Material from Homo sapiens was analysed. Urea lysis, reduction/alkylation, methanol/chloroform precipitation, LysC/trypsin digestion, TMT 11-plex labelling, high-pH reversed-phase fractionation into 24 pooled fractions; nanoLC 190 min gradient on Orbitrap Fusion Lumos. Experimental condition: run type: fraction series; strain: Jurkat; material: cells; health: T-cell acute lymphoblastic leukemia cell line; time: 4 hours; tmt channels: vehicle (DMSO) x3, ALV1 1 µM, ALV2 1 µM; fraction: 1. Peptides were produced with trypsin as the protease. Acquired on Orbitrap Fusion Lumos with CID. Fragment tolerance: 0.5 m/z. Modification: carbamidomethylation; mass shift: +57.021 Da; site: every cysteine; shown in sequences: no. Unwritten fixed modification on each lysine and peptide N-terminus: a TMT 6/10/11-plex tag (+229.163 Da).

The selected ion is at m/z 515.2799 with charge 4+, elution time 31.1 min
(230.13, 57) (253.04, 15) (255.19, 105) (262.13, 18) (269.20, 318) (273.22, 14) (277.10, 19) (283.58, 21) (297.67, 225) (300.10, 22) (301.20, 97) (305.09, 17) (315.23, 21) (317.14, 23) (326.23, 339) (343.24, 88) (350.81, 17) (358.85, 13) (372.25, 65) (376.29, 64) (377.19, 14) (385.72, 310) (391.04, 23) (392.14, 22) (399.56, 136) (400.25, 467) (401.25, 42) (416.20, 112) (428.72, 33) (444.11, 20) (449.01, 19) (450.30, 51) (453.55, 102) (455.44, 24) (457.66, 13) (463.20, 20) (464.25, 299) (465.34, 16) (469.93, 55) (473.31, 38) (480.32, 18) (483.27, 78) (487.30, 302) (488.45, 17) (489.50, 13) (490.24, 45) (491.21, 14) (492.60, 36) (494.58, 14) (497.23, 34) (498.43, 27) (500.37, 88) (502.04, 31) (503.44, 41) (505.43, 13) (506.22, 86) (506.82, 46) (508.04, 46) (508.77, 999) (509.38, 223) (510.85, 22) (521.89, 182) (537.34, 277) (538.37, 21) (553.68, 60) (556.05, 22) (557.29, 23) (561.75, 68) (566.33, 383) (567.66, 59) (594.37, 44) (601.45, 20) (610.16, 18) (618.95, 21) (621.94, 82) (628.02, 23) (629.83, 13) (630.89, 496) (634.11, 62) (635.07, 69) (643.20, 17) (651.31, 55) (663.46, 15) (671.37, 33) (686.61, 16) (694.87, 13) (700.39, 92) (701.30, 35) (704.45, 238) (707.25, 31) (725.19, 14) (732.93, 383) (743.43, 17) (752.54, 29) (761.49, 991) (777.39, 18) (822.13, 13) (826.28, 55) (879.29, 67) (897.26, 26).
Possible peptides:
1. AVHGGFEDCRPLNK (prob. 99%)
Modified residues: only the fixed ones
Molecular formula: C84[13C]8H146N24[15N]2O25S
Calculated monoisotopic mass: 2057.0882 Da
Share of listed intensity explained: 68%
Cleavages seen: 11 of 13
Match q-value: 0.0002
Protein match: Histone-lysine N-methyltransferase 2C (KMT2C, Q8NEZ4)
Species: Homo sapiens
Observed mass: 2057.090 Da
Residues the ladder does not order: C9-R10, P11-L12
Peak annotations: 376.29 = y1 | 490.24 = y2 | 700.39 = y4 | 508.77 = y6^2 | 566.33 = y7^2 | 630.89 = y8^2 | 704.45 = y9^2 | 732.93 = y10^2 | 761.49 = y11^2 | 301.20 = b1 | 400.25 = b2 | 537.34 = b3 | 269.20 = b3^2 | 594.37 = b4 | 297.67 = b4^2 | 651.31 = b5 | 326.23 = b5^2 | 464.25 = b7^2 | 521.89 = b8^2 | 453.55 = b10^3 | 621.94 = y8-H2O^2 | 509.38 = a3 | 377.19 = y1+i | 401.25 = b2+i | 491.21 = y2+i | 538.37 = b3+i | 701.30 = y4+i